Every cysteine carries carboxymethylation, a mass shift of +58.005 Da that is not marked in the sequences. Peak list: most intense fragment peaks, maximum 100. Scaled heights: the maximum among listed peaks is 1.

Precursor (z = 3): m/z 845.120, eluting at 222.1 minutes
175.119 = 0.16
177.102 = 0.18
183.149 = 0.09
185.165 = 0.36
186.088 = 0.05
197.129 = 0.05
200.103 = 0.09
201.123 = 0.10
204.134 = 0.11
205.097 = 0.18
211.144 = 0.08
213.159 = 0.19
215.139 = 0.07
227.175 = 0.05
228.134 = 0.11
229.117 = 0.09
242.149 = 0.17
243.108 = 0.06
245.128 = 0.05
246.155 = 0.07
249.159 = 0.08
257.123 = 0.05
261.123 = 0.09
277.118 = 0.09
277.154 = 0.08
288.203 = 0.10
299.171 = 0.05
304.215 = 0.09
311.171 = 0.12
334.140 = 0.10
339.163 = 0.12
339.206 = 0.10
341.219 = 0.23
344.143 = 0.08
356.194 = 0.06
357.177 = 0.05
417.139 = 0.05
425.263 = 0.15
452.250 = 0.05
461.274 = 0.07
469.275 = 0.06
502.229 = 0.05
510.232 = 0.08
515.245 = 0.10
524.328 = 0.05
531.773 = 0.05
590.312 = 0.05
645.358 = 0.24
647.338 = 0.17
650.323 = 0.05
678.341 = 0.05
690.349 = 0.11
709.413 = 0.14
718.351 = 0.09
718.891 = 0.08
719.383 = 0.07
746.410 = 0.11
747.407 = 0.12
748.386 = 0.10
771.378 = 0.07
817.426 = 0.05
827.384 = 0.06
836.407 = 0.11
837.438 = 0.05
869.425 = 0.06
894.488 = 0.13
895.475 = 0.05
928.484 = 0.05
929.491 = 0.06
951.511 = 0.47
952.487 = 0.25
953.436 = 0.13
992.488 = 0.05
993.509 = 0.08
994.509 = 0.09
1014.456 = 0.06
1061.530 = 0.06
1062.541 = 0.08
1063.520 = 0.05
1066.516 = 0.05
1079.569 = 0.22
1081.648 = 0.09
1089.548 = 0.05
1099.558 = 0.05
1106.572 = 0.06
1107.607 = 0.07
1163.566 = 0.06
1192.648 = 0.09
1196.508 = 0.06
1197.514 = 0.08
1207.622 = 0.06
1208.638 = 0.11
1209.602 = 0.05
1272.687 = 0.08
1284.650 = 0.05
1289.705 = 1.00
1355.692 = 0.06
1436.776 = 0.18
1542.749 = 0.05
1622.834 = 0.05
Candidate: VLQAGVLDDWFPLQGGQGQVHLR (prob. 90%)
PTMs: none
Calculated mass: 2532.3237 Da
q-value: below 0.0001
Protein match: Extended synaptotagmin-1 (ESYT1, F6RL52)
Location: 423-445
Taxon: Callithrix jacchus
Neutral mass: 2532.338 Da
Assigned peaks: {"y12": 1289.705, "y9": 951.511, "a2": 185.165, "y12++": 645.358, "b3": 341.219, "y10": 1079.569, "b2": 213.159, "y13": 1436.776, "internal LQ": 242.149, "y1": 175.119, "y3": 425.263, "y6": 709.413, "y8": 894.488, "y22-H2O++": 1208.638, "internal QV": 228.134, "internal LD-CO": 201.123, "y2": 288.203, "internal QA": 200.103, "internal PL-CO": 183.149, "y11": 1192.648, "internal LD": 229.117, "internal PL": 211.144, "internal LDD": 344.143, "y12-NH3": 1272.687, "y10-NH3": 1062.541, "y13++": 718.891, "internal QGG": 243.108, "internal QAGV": 356.194, "b5": 469.275, "y19++": 1061.530, "y10-NH3++": 531.773, "internal DDW": 417.139, "internal QG": 186.088, "y4": 524.328, "internal FP": 245.128, "b5-NH3": 452.250, "internal QAG": 257.123, "internal LQG": 299.171, "y14": 1622.834}
Apparently also in the isolation window: GFEFTLM[Oxidation]VVGESGLGK [z=2] - y2 204.134, b2 205.097, b3 334.140, y5 461.274, y6 590.312, y7 647.338

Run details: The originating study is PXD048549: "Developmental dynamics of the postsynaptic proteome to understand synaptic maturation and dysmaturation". Organisms in this study: Callithrix jacchus and Mus musculus. Conditions of this sample: health: normal; time: adult; extract: postsynaptic density fraction. The sample was digested using trypsin. The fragmentation method was HCD, and the measurements were made on Q Exactive HF-X.